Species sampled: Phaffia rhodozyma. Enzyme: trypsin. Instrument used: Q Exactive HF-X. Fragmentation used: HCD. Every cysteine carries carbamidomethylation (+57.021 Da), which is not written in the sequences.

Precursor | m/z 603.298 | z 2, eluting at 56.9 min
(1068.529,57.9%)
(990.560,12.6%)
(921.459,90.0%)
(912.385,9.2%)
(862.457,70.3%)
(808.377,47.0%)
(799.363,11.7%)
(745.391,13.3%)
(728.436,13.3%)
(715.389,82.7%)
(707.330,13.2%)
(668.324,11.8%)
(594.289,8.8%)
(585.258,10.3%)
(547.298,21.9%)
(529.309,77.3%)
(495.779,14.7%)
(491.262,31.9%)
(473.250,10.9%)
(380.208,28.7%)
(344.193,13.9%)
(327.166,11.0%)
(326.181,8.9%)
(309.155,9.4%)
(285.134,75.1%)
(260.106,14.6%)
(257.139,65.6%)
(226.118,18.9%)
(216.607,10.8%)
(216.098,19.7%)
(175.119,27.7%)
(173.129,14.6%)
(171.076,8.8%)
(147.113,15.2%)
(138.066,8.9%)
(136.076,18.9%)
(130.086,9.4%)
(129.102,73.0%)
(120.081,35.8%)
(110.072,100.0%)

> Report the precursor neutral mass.
Taking the proton mass 1.00728 off the m/z and then multiplying by 2 gives 1204.581 Da.

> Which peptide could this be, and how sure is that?
HFLTCPAFGR [99%]

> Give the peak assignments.
* 175.119 = y1
* 547.298 = y5
* 707.330 = y6
* 808.377 = y7
* 921.459 = y8
* 1068.529 = y9
* 285.134 = b2
* 380.208 = b3-H2O
* 257.139 = a2
* 594.289 = precursor-H2O^2+
* 110.072 = immonium H
* 120.081 = immonium F

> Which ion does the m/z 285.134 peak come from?
m/z 285.134, ion b2, the first 2 residues (HF), charge 1+.

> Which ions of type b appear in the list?
b2.

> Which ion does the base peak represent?
You are looking at immonium H at m/z 110.072, which corresponds to the immonium ion of histidine.

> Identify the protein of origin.
Related to 2-hydroxy-3-oxopropionate reductase (A0A0F7SP91), residues 173 to 182.